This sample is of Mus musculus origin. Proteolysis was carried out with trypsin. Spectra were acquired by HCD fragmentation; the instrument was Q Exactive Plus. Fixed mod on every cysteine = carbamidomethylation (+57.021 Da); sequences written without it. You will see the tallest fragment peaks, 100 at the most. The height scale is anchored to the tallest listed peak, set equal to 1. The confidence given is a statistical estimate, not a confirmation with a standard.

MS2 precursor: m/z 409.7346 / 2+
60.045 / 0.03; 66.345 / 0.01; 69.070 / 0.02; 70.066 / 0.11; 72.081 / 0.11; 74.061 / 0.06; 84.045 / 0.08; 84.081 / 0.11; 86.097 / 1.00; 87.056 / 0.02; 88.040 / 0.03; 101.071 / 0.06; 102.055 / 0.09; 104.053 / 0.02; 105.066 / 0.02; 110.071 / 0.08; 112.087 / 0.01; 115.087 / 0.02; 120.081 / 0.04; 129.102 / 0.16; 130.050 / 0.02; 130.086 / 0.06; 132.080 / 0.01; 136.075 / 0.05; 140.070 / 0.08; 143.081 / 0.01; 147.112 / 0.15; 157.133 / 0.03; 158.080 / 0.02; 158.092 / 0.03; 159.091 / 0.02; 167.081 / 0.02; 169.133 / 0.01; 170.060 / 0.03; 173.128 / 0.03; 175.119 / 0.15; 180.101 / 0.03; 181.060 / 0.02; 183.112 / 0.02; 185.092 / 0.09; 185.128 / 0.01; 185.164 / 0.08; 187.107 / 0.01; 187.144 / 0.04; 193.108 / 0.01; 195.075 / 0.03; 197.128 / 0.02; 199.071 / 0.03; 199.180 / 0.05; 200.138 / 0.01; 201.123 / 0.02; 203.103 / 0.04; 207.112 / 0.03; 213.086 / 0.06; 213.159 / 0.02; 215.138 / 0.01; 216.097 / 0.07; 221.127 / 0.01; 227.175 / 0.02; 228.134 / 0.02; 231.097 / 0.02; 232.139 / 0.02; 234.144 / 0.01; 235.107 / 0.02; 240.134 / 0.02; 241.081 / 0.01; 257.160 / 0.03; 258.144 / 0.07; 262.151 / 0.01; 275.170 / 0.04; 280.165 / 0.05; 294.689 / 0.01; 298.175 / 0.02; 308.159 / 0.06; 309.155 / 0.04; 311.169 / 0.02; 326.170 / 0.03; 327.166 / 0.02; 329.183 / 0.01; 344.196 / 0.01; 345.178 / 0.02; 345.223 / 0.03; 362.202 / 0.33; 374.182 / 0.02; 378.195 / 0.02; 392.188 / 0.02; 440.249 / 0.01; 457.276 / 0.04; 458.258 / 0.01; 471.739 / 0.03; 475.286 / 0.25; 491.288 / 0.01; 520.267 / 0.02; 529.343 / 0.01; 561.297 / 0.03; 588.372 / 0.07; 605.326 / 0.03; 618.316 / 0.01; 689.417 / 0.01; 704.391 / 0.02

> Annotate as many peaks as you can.
147.11 → y1 +K
275.17 → y2 +Q
362.20 → y3 +S
475.29 → y4 +L
588.37 → y5 +I
294.69 → y5++
689.42 → y6 +T
231.10 → b2 +ET
129.10 → y1-H2O
130.09 → y1-NH3
257.16 → y2-H2O
258.14 → y2-NH3
344.20 → y3-H2O
345.18 → y3-NH3
457.28 → y4-H2O
458.26 → y4-NH3
213.09 → b2-H2O
326.17 → b3-H2O
102.06 → a1
203.10 → a2
173.13 → int. LS-CO
183.11 → int. LS-H2O
187.14 → int. TI-CO
197.13 → int. TI-H2O
199.18 → int. IL-CO
201.12 → int. LS
215.14 → int. TI
216.10 → int. SQ
227.18 → int. IL
311.17 → int. LSQ-H2O
329.18 → int. LSQ
60.05 → imm S
74.06 → imm T
84.05 → imm E-H2O
84.08 → imm K-NH3
86.10 → imm L/I
101.07 → imm Q

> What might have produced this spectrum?
1. ETILSQK [0.99]